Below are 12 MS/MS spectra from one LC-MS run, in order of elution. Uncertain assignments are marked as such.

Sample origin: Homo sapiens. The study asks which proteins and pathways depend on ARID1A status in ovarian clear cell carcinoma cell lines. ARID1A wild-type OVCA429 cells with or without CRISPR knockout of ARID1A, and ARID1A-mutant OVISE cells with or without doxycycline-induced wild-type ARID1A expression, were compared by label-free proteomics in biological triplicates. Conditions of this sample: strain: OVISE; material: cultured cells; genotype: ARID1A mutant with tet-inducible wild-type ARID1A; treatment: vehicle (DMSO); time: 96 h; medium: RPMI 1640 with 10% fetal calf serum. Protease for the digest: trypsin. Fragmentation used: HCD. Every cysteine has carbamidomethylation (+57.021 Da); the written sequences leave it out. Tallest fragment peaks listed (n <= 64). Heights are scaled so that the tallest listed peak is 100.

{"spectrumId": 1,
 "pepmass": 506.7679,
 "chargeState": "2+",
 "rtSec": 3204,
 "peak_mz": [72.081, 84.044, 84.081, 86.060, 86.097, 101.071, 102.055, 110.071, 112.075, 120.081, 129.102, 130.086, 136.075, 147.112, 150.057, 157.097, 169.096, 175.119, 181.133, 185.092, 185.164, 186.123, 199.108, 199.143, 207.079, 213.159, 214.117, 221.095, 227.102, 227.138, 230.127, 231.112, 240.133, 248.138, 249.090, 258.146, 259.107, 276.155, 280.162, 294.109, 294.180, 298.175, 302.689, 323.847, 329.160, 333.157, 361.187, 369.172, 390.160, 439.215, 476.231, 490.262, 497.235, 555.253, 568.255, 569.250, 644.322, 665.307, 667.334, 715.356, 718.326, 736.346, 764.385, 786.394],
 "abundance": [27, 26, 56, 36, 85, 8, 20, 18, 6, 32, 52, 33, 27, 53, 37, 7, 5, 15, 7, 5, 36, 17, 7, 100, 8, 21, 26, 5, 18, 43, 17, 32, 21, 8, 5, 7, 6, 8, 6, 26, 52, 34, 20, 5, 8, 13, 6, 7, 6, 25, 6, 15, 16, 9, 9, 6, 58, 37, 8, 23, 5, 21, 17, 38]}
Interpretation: [Acetyl]-ALAAPAAEEK
Probability: 0.99
Peak assignments:
a2	199.143
imm(L/I)	86.097
y6	644.322
imm(K-NH3)	84.081
y1	147.112
y1-H2O	129.102
b2	227.138
y8	786.394
a1	86.060
b3	298.175
y1-NH3	130.086
imm(E-H2O)	84.044
y7	715.356
int. AAP	240.133
imm(E)	102.055
y2	276.155
y2-H2O	258.146
int. PAAE	369.172
b3-H2O	280.162
y4	476.231

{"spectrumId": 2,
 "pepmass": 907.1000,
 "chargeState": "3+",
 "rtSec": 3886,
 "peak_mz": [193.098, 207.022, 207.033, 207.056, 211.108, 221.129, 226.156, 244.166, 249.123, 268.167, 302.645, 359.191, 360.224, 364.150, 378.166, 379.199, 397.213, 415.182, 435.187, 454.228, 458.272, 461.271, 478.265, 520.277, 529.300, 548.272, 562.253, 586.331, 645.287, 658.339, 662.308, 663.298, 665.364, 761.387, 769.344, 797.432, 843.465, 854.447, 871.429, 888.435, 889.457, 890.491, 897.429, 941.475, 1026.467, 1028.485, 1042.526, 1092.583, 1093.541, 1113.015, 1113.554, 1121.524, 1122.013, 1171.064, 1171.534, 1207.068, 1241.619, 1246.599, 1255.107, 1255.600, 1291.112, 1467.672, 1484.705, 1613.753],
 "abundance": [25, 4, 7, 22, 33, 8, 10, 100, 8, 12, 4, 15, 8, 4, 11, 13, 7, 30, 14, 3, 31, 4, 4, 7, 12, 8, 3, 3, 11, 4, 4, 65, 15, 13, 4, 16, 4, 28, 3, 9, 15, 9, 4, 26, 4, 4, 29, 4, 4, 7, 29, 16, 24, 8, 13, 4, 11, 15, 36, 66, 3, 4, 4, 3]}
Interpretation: [Acetyl]-PAPAVGEAEDKENQQATSGPNQPSVR
Probability: 0.90
Peak assignments:
y24++ M+1	1255.600
y24++	1255.107
b2	211.108
y4	458.272
y10	1042.526
y11	1113.554
y8	854.447
y9	941.475
b2-H2O	193.098
y7	797.432
y21++	1121.524
y24-NH3++	1246.599
b4	379.199
b23-NH3++	1171.534
int. PAV	268.167
y12	1241.619
y22++	1171.064
y4-NH3++	221.129
y11-H2O++	548.272
y21-NH3++	1113.015
y19++	1028.485
b5	478.265
y5	586.331
int. PAVGE	454.228

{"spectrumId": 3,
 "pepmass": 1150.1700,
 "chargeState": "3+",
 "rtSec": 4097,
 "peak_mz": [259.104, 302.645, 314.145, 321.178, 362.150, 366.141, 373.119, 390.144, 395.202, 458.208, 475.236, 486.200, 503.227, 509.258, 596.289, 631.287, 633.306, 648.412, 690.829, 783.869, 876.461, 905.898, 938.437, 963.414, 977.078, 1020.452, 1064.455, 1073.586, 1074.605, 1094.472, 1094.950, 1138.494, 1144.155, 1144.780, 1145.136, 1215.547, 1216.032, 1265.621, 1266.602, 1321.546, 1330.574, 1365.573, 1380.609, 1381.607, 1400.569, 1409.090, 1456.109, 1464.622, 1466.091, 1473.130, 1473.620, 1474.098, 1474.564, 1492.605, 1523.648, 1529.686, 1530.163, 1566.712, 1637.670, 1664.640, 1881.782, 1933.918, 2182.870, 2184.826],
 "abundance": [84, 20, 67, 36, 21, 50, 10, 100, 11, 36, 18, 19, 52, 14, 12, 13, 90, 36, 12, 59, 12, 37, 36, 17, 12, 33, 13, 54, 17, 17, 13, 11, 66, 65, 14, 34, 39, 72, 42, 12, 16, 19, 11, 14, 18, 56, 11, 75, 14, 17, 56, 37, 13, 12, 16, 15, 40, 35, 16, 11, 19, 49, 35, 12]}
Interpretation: SGNMIQSANDKNFDDEDSVDGNRPSSASSTSSK as its M+1 isotope
Probability: 0.80
Peak assignments:
b4	390.144
y13++	633.306
b3	259.104
y28-NH3++	1464.622
y13	1265.621
precursor-NH3+++	1144.155
y16++	783.869
y27++	1409.090
y28++ M+1	1473.620
b5	503.227
y18++	905.898
y10	938.437
y3	321.178
b20	2182.870
y16	1566.712
y23++	1215.547
a4	362.150
b17	1881.782
b5-NH3	486.200
y26++	1365.573
y27-NH3++	1400.569
y21++	1094.472
y28++	1473.130
y19++	963.414
b15	1637.670
y29++	1529.686
y5	509.258
y14 M+1	1381.607
b6	631.287
y25-NH3++	1321.546
y6	596.289
y14++	690.829
y14	1380.609
b4-NH3	373.119

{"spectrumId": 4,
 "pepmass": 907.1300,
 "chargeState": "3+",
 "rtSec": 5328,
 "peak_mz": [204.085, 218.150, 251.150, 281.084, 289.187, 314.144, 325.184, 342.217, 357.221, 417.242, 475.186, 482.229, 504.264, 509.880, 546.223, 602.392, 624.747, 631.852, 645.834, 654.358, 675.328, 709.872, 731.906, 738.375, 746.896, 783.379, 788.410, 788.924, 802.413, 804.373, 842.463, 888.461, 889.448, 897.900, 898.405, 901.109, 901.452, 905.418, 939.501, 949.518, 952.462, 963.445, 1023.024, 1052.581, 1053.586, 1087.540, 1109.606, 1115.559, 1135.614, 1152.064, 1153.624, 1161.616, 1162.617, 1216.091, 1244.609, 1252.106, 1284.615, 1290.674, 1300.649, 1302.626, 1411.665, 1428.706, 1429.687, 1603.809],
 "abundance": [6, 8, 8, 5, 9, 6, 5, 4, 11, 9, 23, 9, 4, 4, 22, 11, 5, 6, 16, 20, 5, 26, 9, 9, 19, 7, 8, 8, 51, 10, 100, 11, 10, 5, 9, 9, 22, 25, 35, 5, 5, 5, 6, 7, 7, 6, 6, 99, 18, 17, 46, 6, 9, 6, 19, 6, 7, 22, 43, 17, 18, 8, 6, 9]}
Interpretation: VTRPQELDLTHQGQPITEEEQAAK as its M+1 isotope
Probability: 0.90
Peak assignments:
y10	1115.559
b14++	802.413
b10	1153.624
y12	1300.649
b8	939.501
b12++	709.872
y8	905.418
b11	1290.674
b10-H2O	1135.614
y13-NH3	1411.665
b11++	645.834
b3	357.221
y7	804.373
b14	1603.809
y4	417.242
precursor-NH3+++	901.109
b13++	738.375
y3	289.187
y13	1428.706
y2	218.150
b9 M+1	1053.586
b9	1052.581
y14++	783.379
int. QGQ	314.144
y6	675.328

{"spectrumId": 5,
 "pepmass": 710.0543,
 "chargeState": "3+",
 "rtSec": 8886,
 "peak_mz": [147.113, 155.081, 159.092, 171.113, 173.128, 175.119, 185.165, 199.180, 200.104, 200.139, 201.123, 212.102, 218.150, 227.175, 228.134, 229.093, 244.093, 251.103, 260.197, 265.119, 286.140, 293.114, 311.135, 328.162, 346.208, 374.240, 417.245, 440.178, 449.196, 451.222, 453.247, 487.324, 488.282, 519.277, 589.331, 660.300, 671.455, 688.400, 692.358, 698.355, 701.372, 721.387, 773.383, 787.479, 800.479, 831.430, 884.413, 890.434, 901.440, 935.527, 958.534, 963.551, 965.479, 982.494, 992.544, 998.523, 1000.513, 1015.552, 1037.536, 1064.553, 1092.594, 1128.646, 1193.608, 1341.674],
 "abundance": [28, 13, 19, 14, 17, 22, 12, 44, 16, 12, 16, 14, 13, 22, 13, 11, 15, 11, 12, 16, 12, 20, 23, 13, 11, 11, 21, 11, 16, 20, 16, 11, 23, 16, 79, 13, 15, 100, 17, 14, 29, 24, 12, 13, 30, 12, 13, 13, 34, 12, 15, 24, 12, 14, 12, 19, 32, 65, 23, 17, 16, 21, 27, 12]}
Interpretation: [Acetyl]-DKYPNLQVIGGNVVTAAQAK
Probability: 0.99
Peak assignments:
y7	688.400
y6	589.331
y11	1015.552
b7	901.440
b8	1000.513
y1	147.113
y5	488.282
y4	417.245
y12	1128.646
b7++	451.222
y11-NH3	998.523
y2-NH3	201.123
int. PNLQ	453.247
b4-NH3++	265.119
int. AQ	200.104
y10	958.534
int. PN	212.102
b8-H2O	982.494
int. IG	171.113
int. GGNV	328.162
b7-NH3	884.413
int. NL	228.134
b5	660.300
y2	218.150
b12	1341.674
b2	286.140
y2-H2O	200.139
b6	773.383
y3	346.208
int. GGN	229.093

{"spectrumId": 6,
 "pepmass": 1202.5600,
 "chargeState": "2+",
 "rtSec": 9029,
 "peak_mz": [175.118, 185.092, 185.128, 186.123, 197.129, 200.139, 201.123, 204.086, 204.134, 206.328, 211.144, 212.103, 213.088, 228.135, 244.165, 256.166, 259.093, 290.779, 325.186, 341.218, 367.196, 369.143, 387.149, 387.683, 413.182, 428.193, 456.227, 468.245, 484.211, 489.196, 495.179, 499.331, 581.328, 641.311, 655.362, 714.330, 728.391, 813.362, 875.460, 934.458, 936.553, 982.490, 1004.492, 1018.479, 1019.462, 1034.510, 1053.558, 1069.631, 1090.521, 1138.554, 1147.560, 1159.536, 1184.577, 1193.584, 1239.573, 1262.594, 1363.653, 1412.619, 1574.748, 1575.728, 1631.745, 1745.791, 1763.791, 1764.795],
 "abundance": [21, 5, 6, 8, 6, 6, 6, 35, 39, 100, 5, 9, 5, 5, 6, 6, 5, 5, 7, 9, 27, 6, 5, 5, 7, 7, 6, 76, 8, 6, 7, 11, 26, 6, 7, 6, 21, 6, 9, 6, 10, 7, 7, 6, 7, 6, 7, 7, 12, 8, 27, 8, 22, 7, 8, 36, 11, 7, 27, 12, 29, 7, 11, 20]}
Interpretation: GVVSMANNGPNTN[Deamidated]GSQFFITYGK
Probability: 0.95
Peak assignments:
y4	468.245
y2	204.134
y11	1262.594
y15	1631.745
y14	1574.748
y3	367.196
y10	1147.560
y5	581.328
y6	728.391
y12	1363.653
int. PN	212.103
y7	875.460
y2-H2O	186.123
y16	1745.791
b4-H2O	325.186
b9-NH3	813.362
b3	256.166
b5-H2O	456.227
b7-H2O	641.311

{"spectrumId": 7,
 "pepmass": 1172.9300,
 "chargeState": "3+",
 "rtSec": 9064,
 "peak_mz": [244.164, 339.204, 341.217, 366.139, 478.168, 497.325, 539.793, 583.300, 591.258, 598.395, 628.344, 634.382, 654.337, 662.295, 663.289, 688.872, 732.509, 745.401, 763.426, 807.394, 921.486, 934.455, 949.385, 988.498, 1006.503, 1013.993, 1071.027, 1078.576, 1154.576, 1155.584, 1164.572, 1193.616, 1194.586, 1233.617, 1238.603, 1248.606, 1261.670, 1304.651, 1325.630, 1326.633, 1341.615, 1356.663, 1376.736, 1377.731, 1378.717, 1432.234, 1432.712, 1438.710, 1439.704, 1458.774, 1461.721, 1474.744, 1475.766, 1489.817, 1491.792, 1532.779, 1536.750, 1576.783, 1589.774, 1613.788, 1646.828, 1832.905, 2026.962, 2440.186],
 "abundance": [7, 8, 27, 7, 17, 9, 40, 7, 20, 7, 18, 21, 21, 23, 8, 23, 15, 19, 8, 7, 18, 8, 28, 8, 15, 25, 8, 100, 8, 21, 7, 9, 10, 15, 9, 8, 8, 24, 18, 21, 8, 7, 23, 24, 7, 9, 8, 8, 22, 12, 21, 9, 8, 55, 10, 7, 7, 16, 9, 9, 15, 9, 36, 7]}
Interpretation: KPGYHAPVALLNDIPQSTEQYDPFAEHRPPK as its M+1 isotope
Probability: 0.90
Peak assignments:
y9	1078.576
b14	1489.817
y9++	539.793
y17	2026.962
y3	341.217
y17++	1013.993
b13 M+1	1377.731
b13	1376.736
b13++	688.872
y5	634.382
b6	654.337
b14++	745.401
b9	921.486
y13	1613.788
y4	497.325
y10	1193.616
b26-H2O++	1432.712
y6	763.426
int. IPQ	339.204
y11	1356.663
b5	583.300
y13++	807.394
y2	244.164

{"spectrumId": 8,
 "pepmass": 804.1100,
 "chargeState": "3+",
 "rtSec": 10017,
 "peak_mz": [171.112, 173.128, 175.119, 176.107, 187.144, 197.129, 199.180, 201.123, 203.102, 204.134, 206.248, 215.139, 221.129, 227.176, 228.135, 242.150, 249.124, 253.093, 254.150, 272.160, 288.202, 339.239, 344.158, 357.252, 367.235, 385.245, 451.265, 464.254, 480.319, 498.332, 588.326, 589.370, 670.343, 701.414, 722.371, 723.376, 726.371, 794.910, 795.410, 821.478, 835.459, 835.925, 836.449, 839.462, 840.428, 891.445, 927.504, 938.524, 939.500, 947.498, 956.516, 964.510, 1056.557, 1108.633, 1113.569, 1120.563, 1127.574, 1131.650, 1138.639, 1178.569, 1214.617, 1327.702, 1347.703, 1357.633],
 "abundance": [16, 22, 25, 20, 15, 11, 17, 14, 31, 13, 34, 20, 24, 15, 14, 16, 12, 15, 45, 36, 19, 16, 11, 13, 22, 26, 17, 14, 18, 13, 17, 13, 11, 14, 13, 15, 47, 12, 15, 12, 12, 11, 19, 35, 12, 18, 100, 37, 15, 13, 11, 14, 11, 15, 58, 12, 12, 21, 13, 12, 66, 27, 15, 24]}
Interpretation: IGTILIQTNQLTGEPELHYLR as its M+1 isotope
Probability: 0.90
Peak assignments:
y7	927.504
y10	1214.617
y9	1113.569
b3-H2O	254.150
b3	272.160
y11	1327.702
b4	385.245
y1	175.119
b4-H2O	367.235
int. TI	215.139
y2	288.202
b5-H2O	480.319
y15-NH3++	891.445
y4	588.326
int. IL-CO	199.180
y3	451.265
b2	171.112
int. IQ	242.150
int. IL	227.176
int. TI-CO	187.144
y7++	464.254
y5	701.414
b5	498.332
y16-H2O++	947.498
a4	357.252
int. TI-H2O	197.129
y8	1056.557
y16++	956.516
int. QTN	344.158
y14++	835.925

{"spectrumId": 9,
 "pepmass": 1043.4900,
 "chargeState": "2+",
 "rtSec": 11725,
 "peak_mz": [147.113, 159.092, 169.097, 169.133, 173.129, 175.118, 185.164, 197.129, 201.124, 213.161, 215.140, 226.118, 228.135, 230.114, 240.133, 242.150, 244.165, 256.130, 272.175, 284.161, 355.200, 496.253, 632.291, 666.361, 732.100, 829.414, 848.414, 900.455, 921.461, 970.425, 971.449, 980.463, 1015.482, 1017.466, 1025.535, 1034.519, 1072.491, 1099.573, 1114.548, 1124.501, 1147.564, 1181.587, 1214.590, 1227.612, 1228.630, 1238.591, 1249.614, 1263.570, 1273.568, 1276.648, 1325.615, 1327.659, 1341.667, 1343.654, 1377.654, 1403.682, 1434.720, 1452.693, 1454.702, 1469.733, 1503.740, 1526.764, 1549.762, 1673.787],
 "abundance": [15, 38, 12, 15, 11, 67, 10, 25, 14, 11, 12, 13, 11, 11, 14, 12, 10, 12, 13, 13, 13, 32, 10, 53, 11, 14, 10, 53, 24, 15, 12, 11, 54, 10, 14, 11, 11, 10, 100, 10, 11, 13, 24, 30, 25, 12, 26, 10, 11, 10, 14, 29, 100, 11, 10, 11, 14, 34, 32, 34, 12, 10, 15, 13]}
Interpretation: FTYGFQNIVDAYGIGTYR as its M+1 isotope
Probability: 0.90
Peak assignments:
y12	1341.667
y10	1114.548
y1	175.118
y9	1015.482
y8	900.455
y6	666.361
y13	1469.733
y13-NH3	1452.693
y4	496.253
y7	829.414
b11-H2O	1238.591
b8	971.449
int. IV	213.161
int. NI	228.135
int. IV-CO	185.164

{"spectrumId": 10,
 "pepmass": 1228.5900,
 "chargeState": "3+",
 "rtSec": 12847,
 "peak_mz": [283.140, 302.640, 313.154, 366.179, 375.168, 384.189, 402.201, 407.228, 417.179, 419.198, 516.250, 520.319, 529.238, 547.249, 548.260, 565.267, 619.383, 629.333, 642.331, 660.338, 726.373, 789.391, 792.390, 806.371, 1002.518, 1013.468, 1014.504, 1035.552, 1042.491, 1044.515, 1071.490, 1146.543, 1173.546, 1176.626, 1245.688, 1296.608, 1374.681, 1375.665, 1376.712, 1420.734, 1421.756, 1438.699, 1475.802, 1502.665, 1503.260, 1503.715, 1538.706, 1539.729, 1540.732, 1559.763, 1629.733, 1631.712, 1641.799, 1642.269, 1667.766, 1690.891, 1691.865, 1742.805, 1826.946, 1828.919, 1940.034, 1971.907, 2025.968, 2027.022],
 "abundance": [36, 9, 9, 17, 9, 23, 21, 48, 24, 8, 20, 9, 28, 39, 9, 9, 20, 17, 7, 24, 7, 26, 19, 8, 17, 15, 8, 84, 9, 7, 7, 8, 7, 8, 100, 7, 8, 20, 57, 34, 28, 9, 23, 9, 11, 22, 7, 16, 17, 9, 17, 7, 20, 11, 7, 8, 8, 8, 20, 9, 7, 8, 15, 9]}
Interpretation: GATATYIEEDDVNN[Deamidated]YSIHDVVMPLPGFDVIYPK
Probability: 0.35
Other possibilities: GATATYIEEDDVN[Deamidated]NYSIHDVVMPLPGFDVIYPK, probability 0.35; GATATYIEEDDVNNYSIHDVVMPLPGFDVIYPK as its M+1 isotope, probability 0.20
Peak assignments under the best match:
y11	1245.688
y9	1035.552
y12	1376.712
y3	407.228
b6-H2O	547.249
b4-H2O	283.140
b8-H2O	789.391
int. PGFD	417.179
b7-H2O	660.338
b5-H2O	384.189
y13	1475.802
y26++	1503.715
b5	402.201
int. PGFDV	516.250
y5	619.383
y16	1826.946
y28++	1641.799
int. PGFDVI	629.333
int. IHD	366.179
y4	520.319
b6	565.267
y24++	1374.681
y17	1940.034

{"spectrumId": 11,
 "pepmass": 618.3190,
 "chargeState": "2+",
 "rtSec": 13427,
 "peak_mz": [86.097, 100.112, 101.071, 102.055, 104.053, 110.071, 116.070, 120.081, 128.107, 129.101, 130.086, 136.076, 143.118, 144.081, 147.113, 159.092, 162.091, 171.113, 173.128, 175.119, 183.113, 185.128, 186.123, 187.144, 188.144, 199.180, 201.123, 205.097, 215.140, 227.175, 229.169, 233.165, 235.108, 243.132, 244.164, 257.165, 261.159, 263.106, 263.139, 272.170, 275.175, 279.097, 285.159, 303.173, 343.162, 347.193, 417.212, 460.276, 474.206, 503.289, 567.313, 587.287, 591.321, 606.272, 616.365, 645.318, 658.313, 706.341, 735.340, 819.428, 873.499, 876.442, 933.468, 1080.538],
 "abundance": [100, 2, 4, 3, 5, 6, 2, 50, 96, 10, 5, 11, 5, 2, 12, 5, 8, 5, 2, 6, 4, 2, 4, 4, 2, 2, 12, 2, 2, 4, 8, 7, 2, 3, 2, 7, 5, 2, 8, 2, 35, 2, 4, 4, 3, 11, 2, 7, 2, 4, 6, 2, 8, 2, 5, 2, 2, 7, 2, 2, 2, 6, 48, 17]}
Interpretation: [Acetyl]-IFGGLDMLAEK
Probability: 0.99
Peak assignments:
imm(L/I)	86.097
a1	128.107
imm(F)	120.081
y9	933.468
a2	275.175
y10	1080.538
y1	147.113
y3	347.193
y1-H2O	129.101
y5	591.321
y6	706.341
y4	460.276
y8	876.442
y1-NH3	130.086
int. GL	171.113
int. GL-CO	143.118
imm(M)	104.053
b2-H2O	285.159
b2	303.173
int. GGLD	343.162
imm(E)	102.055
int. LA	185.128
b6	645.318
int. FG	205.097
b4	417.212
y7	819.428

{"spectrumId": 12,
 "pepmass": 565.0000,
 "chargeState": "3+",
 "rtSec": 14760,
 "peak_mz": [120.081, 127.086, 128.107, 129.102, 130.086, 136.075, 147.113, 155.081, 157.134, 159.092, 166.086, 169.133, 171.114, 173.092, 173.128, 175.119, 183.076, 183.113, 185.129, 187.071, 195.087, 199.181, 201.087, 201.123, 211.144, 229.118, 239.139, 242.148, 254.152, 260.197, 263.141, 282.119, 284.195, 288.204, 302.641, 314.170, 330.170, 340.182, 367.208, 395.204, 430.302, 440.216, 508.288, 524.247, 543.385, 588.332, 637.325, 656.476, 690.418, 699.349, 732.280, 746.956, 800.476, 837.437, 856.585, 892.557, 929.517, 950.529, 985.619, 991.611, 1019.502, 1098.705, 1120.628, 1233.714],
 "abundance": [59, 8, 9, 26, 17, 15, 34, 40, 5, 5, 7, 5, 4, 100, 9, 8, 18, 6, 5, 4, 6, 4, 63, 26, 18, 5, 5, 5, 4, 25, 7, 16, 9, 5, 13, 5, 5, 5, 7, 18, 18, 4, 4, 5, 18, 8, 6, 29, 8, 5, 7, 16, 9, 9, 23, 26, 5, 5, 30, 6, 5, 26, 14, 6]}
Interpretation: [Acetyl]-SALSGHLETVILGLLK
Probability: 0.99
Peak assignments:
a2	173.092
b2	201.087
y1	147.113
y9	985.619
y6	656.476
y1-H2O	129.102
int. LS	201.123
y10	1098.705
y2	260.197
y8	856.585
y5	543.385
b2-H2O	183.076
int. LSGH	395.204
y4	430.302
y1-NH3	130.086
y14++	746.956
int. SGH	282.119
int. LS-CO	173.128
int. ILG	284.195
y13++	690.418
int. GH	195.087
int. LS-H2O	183.113
int. AL	185.129
b10-H2O	1019.502
b3	314.170
int. AL-CO	157.134
int. LG	171.114
b5-H2O	440.216